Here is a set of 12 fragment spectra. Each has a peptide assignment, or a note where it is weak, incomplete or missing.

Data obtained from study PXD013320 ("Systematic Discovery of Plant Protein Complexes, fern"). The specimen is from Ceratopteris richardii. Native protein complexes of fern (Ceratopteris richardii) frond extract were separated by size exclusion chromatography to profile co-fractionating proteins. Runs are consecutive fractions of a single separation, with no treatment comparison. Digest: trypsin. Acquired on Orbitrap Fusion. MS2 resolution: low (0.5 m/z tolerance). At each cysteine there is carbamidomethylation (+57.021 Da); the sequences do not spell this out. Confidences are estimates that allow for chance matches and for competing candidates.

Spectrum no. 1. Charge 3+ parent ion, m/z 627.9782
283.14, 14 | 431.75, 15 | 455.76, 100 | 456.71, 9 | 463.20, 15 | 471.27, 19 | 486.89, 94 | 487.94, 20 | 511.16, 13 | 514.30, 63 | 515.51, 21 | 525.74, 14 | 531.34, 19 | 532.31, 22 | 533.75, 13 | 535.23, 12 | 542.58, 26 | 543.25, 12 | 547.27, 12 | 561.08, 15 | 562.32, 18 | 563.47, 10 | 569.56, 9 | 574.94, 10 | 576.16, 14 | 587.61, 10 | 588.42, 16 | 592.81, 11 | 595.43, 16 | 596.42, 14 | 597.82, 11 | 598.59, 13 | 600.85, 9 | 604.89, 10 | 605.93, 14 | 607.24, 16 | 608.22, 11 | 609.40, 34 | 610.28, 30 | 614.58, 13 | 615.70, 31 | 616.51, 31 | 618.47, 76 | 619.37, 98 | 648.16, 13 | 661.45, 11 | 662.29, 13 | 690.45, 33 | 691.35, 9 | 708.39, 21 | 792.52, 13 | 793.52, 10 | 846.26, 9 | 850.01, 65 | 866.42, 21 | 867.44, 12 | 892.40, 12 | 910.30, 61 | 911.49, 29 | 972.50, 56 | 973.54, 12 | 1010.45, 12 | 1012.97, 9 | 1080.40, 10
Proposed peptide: VVVHPSAPGQPSTM(+15.99)AMEK [0.45]; or VVVHPSAPGQPSTMAM(+15.99)EK [0.45]
The doubt is over which residue is modified.
Assigned peaks, assuming the first: y8 at 910.30, y8^2+ at 455.76, b5 at 532.31, b6 at 619.37, b7 at 690.45, b10 at 972.50, b10^2+ at 486.89, b11^2+ at 535.23, y5-H2O at 607.24, b5-H2O at 514.30, y8-H2O or y17^2+ at 892.40, b7 13C at 691.35, y8 13C at 911.49, b10 13C at 973.54

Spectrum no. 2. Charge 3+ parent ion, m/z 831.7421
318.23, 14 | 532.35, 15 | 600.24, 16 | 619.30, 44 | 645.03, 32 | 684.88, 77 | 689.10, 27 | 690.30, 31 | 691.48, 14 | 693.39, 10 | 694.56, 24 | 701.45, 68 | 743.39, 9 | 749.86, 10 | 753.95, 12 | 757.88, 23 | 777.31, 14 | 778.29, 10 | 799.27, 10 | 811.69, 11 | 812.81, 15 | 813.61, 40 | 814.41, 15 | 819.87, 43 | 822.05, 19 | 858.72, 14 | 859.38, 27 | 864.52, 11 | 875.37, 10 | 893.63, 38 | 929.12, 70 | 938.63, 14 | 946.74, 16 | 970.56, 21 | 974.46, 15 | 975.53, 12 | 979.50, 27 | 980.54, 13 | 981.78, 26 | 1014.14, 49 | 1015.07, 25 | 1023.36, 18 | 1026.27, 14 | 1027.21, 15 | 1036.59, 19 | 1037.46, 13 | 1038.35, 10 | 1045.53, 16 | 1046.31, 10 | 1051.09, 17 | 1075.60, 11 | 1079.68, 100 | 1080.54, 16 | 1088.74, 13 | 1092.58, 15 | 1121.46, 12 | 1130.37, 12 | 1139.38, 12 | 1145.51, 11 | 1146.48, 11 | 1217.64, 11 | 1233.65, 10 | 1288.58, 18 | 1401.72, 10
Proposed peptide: SEGGFDPNAVATAAILDSSASTINGK [0.99]
Assigned peaks: y3 at 318.23, y5 at 532.35, y6 at 619.30, y8 at 777.31, y9 at 864.52, y10 at 979.50, y11 at 1092.58, y24^2+ at 1139.38, b9 at 875.37, b10 at 974.46, b11 at 1045.53, b13 at 1217.64, b14 at 1288.58, b14^2+ at 645.03, b15 at 1401.72, b15^2+ at 701.45, b16^2+ at 757.88, b18^2+ at 859.38, b21^2+ at 981.78, b23^2+ at 1088.74, b24^2+ at 1145.51, b13-H2O^2+ at 600.24, b20-H2O^2+ at 929.12, b23-H2O^2+ at 1079.68, b7 or y7 at 690.30, b19-H2O^2+ or y19-H2O^2+ at 893.63, b10 13C at 975.53, y10 13C at 980.54

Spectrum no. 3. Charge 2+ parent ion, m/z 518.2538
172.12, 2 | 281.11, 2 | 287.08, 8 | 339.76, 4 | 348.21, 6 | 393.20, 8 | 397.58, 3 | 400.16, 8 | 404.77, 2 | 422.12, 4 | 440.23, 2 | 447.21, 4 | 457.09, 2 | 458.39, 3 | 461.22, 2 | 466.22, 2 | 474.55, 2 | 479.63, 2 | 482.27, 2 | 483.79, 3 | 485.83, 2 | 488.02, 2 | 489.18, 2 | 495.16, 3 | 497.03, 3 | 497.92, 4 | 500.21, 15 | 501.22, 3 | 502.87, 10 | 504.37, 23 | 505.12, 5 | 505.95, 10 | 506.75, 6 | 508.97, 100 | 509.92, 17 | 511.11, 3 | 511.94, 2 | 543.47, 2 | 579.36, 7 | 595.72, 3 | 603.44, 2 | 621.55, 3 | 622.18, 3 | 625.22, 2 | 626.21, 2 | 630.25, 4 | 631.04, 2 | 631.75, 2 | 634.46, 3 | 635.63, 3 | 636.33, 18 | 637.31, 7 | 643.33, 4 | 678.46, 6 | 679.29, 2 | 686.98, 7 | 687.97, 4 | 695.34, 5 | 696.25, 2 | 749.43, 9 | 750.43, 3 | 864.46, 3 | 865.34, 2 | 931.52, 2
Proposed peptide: NGDLGWFAR [0.99]
Assigned peaks: y3 at 393.20, y4 at 579.36, y5 at 636.33, y6 at 749.43, y7 at 864.46, b2 at 172.12, b3 at 287.08, b4 at 400.16, b6 at 643.33, b5-NH3 at 440.23, b6-H2O at 625.22, b6-NH3 at 626.21, p-H2O^2+ at 508.97, y5 13C at 637.31, y6 13C at 750.43, y7 13C at 865.34

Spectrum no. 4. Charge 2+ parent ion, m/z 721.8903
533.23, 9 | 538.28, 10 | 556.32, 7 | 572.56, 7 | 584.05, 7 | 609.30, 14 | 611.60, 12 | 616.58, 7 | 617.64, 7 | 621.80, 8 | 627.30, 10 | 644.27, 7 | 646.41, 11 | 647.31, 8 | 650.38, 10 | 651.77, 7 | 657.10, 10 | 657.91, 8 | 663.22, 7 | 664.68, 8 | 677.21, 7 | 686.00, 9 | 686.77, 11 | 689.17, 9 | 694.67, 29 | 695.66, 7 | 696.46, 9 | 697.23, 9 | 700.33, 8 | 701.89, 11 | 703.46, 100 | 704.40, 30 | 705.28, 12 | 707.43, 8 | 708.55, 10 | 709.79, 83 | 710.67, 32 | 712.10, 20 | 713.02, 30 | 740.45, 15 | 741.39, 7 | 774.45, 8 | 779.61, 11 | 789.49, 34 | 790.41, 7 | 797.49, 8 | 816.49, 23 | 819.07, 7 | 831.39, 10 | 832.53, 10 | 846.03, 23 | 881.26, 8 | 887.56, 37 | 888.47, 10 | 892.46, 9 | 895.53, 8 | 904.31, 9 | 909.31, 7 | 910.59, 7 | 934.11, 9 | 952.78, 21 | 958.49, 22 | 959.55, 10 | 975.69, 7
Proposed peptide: EELLAALGLQEEK [0.99]
Assigned peaks: y4 at 533.23, y5 at 646.41, y6 at 703.46, y7 at 816.49, y8 at 887.56, y9 at 958.49, b5 at 556.32, b6 at 627.30, b7 at 740.45, b8 at 797.49, b9 at 910.59, b5-H2O at 538.28, p-H2O^2+ at 713.02, y6 13C at 704.40, b7 13C at 741.39, y8 13C at 888.47, y9 13C at 959.55

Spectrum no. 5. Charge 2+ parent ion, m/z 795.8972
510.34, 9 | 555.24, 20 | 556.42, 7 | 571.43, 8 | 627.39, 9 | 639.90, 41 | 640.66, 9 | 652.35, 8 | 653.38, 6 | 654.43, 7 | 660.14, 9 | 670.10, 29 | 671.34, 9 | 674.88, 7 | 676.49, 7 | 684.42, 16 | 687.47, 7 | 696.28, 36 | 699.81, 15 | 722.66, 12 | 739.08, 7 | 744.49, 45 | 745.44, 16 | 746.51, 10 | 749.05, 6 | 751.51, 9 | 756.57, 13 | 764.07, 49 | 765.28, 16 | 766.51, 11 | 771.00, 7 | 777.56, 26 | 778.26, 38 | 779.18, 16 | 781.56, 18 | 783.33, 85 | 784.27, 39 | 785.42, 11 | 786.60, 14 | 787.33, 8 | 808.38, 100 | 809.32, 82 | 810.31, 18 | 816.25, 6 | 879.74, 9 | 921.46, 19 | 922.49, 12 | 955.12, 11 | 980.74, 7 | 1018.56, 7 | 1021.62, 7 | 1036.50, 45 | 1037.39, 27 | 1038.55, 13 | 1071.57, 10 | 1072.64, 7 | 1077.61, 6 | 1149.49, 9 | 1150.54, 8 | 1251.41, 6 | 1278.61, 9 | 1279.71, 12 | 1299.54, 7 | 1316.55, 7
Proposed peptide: VGGVEIDIPAM(+15.99)M(+15.99)AQK [0.99]
Assigned peaks: y7 at 808.38, y8 at 921.46, y9 at 1036.50, y10 at 1149.49, y11 at 1278.61, y11^2+ at 639.90, b6 at 555.24, b7 at 670.10, b8 at 783.33, b13 at 1316.55, y9-H2O at 1018.56, b7-H2O at 652.35, b13-NH3 at 1299.54, b6 13C at 556.42, b8 13C at 784.27, y8 13C at 922.49, y9 13C at 1037.39

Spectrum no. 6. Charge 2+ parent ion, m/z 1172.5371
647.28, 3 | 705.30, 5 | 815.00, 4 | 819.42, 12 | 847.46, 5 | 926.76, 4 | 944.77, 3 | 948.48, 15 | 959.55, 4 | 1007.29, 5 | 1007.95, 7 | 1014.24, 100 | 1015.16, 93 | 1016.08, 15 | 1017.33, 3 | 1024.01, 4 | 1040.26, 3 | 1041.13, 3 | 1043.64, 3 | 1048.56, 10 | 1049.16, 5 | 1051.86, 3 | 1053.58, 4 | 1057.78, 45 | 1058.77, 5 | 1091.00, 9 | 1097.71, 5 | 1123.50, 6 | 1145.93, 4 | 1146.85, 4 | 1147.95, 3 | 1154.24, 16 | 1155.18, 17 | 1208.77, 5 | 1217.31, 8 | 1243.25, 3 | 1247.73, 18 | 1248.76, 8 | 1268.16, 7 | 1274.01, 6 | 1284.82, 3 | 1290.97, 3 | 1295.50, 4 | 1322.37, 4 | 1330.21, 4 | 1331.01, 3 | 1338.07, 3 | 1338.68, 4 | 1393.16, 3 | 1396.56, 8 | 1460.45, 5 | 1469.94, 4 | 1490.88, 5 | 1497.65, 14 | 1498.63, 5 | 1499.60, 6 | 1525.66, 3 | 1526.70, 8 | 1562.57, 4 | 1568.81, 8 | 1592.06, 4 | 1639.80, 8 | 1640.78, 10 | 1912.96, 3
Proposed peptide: VMPDYVAACEFIEGDGSAGSLR [0.90]
Assigned peaks: y7 at 647.28, y9 at 819.42, y10 at 948.48, y14 at 1497.65, y15 at 1568.81, y16 at 1639.80, y20^2+ at 1057.78, b6 at 705.30, b8 at 847.46, b12 at 1396.56, b13 at 1525.66, b18 at 1912.96, y11-H2O at 1043.64, y20-H2O^2+ at 1048.56, y14 13C at 1498.63, y16 13C at 1640.78

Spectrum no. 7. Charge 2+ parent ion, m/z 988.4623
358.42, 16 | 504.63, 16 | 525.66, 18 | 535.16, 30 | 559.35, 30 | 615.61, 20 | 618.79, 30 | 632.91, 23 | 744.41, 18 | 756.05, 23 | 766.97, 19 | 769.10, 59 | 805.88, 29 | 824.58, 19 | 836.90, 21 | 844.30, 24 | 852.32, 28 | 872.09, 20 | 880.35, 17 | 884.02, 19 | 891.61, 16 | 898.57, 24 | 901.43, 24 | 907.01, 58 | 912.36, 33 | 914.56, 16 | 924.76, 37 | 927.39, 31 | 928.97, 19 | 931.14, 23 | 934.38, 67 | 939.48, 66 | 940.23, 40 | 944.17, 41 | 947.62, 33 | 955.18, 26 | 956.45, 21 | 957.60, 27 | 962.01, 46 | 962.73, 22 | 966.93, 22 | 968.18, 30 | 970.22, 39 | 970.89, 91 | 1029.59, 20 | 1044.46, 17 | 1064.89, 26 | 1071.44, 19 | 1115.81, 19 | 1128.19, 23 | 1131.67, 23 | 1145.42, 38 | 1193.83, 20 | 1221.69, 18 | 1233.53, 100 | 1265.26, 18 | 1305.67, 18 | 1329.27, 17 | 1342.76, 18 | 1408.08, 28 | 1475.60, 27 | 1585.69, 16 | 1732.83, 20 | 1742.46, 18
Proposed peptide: CLVEGAIGNQVWNDEGSK [0.90]
Assigned peaks: y5 at 535.16, y8 at 934.38, y11 at 1233.53, b5 at 559.35, b9 at 914.56, y9-H2O at 1044.46, y15-H2O at 1585.69

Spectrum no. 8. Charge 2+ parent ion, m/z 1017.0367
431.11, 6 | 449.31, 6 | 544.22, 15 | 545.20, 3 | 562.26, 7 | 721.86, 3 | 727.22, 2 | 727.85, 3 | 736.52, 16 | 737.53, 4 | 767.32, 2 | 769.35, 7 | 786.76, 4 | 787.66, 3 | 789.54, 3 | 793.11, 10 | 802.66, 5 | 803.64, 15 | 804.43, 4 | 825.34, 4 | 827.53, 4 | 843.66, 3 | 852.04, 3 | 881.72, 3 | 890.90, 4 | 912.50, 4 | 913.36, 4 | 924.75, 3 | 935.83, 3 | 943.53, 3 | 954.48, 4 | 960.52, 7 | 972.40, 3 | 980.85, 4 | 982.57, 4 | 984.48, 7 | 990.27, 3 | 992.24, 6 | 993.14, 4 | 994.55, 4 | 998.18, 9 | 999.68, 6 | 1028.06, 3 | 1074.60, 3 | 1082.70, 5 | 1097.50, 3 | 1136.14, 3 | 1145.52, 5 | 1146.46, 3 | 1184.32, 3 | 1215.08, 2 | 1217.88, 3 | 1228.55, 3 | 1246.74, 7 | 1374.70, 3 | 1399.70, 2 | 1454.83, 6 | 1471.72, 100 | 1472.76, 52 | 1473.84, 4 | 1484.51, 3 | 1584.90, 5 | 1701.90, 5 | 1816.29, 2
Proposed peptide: YALTIPGATANGNSGTLVNAK [0.99]
Assigned peaks: y8 at 789.54, y10 at 960.52, y11 at 1074.60, y12 at 1145.52, y13 at 1246.74, y15 at 1374.70, y16 at 1471.72, y16^2+ at 736.52, y17^2+ at 793.11, y18^2+ at 843.66, b4 at 449.31, b5 at 562.26, b18 at 1701.90, y10-NH3 at 943.53, y13-H2O at 1228.55, y16-NH3 at 1454.83, b8-H2O at 769.35, y5 or b5-H2O at 544.22, y12 13C at 1146.46, y16 13C at 1472.76

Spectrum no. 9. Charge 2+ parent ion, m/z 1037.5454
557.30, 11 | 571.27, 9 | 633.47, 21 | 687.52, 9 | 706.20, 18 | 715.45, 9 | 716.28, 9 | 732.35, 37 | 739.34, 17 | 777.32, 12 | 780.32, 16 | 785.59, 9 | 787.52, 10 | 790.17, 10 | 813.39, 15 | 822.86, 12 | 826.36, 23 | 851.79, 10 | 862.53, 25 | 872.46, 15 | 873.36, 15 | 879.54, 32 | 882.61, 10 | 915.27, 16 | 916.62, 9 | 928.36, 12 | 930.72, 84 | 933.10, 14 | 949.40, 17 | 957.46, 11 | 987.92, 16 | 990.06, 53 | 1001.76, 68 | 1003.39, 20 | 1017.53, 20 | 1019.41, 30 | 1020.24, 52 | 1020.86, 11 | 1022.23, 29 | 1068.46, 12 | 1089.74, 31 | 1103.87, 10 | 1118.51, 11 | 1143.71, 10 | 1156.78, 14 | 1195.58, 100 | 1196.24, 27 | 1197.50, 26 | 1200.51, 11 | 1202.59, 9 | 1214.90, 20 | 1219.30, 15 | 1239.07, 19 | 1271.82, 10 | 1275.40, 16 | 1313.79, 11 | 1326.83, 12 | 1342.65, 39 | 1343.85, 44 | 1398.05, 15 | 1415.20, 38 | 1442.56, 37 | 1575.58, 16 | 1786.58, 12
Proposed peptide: LYNEIVFPILSPNPDTNK [0.90]
Assigned peaks: y7 at 785.59, y8 at 872.46, y11 at 1195.58, y12 at 1342.65, b5 at 633.47, b6 at 732.35, b7 at 879.54, b9 at 1089.74, b10 at 1202.59, y5-NH3 at 557.30, b6-NH3 at 715.45, b7-NH3 at 862.53, b11-H2O at 1271.82

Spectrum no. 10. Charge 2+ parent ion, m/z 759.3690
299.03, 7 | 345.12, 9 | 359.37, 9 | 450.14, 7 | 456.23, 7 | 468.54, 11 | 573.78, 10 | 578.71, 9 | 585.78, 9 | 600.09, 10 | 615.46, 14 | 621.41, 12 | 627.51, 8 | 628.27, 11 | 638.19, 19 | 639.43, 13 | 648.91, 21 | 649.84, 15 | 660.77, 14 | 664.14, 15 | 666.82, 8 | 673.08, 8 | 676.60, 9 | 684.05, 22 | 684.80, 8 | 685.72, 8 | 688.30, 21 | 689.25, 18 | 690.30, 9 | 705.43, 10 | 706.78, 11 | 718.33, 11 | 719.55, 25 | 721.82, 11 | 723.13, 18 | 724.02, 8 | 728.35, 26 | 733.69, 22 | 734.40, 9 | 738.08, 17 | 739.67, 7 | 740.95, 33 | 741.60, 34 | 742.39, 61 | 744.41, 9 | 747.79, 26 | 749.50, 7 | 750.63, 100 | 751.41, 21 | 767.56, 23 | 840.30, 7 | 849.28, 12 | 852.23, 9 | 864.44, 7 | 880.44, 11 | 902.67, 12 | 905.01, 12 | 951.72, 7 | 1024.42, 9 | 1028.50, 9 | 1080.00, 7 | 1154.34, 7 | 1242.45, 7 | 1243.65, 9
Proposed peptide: QFSQM(+15.99)IESGFLSK [0.99]
Assigned peaks: y7 at 767.56, y11 at 1242.45, b5 at 638.19, b9 at 1024.42, y7-H2O at 749.50, b3-H2O at 345.12, b6-NH3 at 734.40, b10-NH3 at 1154.34, y6-NH3 or b5-NH3 at 621.41, y8 or b7 at 880.44, p-H2O^2+ at 750.63

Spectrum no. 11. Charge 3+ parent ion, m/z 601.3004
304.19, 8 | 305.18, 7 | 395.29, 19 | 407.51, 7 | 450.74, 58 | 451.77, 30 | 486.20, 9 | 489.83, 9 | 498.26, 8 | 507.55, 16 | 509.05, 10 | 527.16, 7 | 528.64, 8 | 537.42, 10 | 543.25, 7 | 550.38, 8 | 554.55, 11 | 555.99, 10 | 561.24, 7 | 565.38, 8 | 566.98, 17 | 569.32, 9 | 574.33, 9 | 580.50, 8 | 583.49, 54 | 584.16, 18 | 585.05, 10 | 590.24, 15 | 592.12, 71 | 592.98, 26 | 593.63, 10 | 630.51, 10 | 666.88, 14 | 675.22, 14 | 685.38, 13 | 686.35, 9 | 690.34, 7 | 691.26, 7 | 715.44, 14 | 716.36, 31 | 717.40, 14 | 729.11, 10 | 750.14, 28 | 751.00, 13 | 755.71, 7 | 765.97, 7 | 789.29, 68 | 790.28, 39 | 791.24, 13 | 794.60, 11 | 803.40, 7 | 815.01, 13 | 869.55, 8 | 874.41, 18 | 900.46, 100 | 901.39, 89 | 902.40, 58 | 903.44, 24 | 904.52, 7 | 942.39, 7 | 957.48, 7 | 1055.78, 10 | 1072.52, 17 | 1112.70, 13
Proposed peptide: RDMSANNIPIKEEER [0.99]
Assigned peaks: y2 at 304.19, y5 at 690.34, y6 at 803.40, y7 at 900.46, y7^2+ at 450.74, y8^2+ at 507.55, y13^2+ at 765.97, b5 at 561.24, b6 at 675.22, b7 at 789.29, b7^2+ at 395.29, b10 at 1112.70, b12^2+ at 685.38, b13^2+ at 750.14, y12-H2O^2+ at 691.26, b7 13C at 790.28

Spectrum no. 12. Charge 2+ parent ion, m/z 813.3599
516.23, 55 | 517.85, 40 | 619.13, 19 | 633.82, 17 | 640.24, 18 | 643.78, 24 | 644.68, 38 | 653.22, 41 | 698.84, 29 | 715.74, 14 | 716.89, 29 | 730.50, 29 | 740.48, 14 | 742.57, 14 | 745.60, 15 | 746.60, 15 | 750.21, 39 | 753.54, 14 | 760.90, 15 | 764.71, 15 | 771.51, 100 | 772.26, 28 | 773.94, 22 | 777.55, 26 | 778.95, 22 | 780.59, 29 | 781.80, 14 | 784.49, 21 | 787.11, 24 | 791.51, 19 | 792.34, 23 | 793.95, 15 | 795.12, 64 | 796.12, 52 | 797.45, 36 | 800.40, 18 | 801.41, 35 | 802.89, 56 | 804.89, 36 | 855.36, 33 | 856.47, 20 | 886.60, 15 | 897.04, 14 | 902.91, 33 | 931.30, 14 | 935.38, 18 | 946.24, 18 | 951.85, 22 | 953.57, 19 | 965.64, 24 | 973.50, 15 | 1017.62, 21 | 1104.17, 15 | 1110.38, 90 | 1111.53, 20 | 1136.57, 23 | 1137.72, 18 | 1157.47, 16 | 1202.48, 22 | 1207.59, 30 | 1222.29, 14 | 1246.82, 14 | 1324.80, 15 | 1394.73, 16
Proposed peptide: SSEDAYSDPGTPMLR [0.90]
Assigned peaks: y4 at 516.23, y7 at 771.51, y8 at 886.60, y9 at 973.50, y10 at 1136.57, y11 at 1207.59, b6 at 653.22, b8 at 855.36, b11 at 1110.38, b8 13C at 856.47, b11 13C at 1111.53, y10 13C at 1137.72